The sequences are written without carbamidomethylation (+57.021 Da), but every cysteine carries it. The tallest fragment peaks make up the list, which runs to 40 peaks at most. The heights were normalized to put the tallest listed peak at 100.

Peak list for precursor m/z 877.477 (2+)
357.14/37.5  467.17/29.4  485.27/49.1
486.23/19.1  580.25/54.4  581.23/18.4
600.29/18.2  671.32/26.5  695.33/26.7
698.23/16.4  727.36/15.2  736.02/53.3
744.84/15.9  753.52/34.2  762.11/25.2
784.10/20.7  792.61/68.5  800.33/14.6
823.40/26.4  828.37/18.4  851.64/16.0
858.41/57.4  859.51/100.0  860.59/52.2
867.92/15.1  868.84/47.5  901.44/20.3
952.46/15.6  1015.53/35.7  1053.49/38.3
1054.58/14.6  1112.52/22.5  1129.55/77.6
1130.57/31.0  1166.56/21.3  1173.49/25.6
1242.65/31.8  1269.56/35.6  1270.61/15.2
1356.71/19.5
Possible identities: {"VALNNLNNTEADKPIK": "99%"}
Modifications: none | Chemical formula: C75H128N22O26 | Calculated monoisotopic mass: 1752.9370 Da | Share of listed intensity explained: 50% | Cleavages seen: 13 of 15 | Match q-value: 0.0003 | Source protein: Uncharacterized protein (HNR31_000667, A0A7V9Z4S7) | Residues: 599-614 | Measured neutral mass: 1752.939 Da | Order taken from the database: P14-K16
Annotated peaks: [(357.14, "y3+"), (485.27, "y4+"), (486.23, "y4+ isotope"), (600.29, "y5+"), (671.32, "y6+"), (736.02, "y13++"), (792.61, "y14++"), (800.33, "y7+"), (828.37, "y15++"), (868.84, "parent-H2O++"), (901.44, "y8+"), (1015.53, "y9+"), (1112.52, "y10-NH3+"), (1129.55, "y10+"), (1130.57, "y10+ isotope"), (1242.65, "y11+"), (1269.56, "b12+"), (1270.61, "b12+ isotope"), (1356.71, "y12+")]

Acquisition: Source organism: Thermaerobacillus caldiproteolyticus. For digestion, trypsin was used. These are CID spectra acquired on LTQ Orbitrap Elite. Fragment tolerance: 0.5 m/z.